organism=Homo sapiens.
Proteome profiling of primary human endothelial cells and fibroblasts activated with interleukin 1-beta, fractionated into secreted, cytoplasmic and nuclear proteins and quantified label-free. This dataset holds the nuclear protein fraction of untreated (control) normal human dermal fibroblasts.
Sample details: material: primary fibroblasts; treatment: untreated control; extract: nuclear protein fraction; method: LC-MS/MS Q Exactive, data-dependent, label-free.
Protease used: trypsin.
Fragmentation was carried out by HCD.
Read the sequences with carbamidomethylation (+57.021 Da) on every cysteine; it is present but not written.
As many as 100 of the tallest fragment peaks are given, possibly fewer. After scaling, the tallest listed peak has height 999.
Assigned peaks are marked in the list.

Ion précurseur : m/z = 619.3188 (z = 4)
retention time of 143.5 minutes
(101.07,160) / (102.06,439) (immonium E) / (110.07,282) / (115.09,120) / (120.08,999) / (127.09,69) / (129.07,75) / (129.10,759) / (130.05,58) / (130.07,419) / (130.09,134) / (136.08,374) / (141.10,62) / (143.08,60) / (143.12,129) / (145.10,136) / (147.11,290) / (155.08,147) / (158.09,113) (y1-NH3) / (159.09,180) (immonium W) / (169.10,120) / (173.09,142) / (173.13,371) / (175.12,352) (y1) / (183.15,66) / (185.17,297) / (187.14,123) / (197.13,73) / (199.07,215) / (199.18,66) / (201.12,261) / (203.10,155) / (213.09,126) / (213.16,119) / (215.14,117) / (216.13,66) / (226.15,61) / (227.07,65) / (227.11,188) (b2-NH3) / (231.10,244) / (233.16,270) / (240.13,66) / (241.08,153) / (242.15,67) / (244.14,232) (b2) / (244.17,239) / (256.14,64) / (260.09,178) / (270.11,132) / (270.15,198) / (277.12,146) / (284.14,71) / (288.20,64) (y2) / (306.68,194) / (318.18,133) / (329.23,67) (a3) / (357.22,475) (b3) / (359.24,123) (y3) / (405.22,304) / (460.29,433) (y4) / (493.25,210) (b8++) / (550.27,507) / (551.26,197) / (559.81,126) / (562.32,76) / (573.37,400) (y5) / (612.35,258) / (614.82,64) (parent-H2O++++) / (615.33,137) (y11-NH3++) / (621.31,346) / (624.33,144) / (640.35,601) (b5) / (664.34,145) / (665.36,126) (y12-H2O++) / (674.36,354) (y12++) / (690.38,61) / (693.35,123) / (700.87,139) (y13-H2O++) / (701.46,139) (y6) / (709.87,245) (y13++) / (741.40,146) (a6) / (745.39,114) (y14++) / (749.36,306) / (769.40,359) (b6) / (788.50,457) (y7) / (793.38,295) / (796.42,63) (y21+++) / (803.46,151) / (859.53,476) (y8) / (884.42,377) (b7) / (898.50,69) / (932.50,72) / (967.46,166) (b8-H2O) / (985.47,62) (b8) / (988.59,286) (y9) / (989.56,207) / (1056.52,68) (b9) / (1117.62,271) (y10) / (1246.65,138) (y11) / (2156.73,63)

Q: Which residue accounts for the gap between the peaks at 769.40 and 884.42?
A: The two peaks differ by 115.02; this matches aspartate (D), residue mass 115.03.

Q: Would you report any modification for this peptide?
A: No, none.

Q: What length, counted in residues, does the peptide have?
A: 22 residues.

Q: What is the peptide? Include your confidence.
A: SRLPWEDTAATEEEASKLTALR [99%]